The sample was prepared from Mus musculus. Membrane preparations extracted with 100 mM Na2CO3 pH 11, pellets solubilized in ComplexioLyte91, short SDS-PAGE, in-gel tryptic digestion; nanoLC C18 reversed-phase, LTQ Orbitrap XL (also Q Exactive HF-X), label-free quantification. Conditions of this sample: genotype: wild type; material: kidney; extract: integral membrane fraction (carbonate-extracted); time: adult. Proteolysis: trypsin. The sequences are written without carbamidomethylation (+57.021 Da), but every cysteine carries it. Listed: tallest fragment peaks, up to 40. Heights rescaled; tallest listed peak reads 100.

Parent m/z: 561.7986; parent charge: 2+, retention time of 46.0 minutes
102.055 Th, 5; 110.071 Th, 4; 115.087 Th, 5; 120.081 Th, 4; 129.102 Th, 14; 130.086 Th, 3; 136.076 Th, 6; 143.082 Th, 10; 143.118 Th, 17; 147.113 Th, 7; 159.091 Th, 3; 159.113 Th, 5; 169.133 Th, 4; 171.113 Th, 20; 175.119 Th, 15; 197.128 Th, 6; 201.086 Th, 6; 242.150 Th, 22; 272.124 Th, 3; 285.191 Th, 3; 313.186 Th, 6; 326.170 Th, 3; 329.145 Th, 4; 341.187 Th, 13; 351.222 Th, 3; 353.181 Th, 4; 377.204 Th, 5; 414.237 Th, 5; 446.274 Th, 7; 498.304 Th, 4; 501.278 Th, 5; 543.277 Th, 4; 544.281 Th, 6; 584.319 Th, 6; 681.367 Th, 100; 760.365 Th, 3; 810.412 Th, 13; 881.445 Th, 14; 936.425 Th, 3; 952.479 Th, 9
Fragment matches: 102.055 [imm(E)]; 115.087 [AA-CO internal]; 143.082 [AA internal]; 143.118 [a2]; 171.113 [b2]; 175.119 [y1]; 201.086 [AE internal]; 242.150 [b3]; 272.124 [AAE internal]; 285.191 [a4]; 313.186 [b4]; 341.187 [y7 2+]; 353.181 [PGPT internal]; 584.319 [y6]; 681.367 [y7]; 810.412 [y8]; 881.445 [y9]; 952.479 [y10]
Proposed sequence: GLAAEPGPTGPR (secure)
Modified residues: none; Theoretical neutral mass: 1121.5829 Da; Bond coverage: 6 of 11; Neutral mass: 1121.583 Da; Peptide ends: one end was not made by the enzyme